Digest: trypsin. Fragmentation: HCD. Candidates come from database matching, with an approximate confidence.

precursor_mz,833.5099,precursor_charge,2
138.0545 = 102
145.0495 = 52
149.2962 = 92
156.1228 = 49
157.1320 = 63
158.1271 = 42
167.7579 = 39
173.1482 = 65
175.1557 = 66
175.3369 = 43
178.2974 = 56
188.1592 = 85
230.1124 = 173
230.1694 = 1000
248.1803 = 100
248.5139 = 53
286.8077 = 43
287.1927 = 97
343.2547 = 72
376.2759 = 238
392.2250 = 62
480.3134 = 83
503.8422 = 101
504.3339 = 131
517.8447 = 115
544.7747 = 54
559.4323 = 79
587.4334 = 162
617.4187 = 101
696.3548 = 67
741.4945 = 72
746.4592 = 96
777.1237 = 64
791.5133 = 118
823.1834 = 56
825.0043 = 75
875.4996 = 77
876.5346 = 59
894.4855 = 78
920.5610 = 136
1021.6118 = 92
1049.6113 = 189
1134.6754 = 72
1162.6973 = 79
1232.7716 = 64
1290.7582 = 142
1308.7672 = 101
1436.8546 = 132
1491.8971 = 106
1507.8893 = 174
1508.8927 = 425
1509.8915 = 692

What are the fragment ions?
230.1694 cleaved tag, 287.1927 b1, 376.2759 y1, 504.3339 y2, 617.4187 y3, 746.4592 y4, 791.5133 b3, 825.0043 prec-NH3++, 875.4996 y5, 920.5610 b4, 1021.6118 a5, 1049.6113 b5, 1162.6973 b6, 1232.7716 y6, 1290.7582 b7

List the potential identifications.
(+229.16)-GFK(+229.16)EEIQK(+229.16) (0.99)

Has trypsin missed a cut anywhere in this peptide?
1 missed, following K3.

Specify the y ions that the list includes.
y1, y2, y3, y4, y5 and y6.

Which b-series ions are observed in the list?
b1, b3, b4, b5, b6 and b7.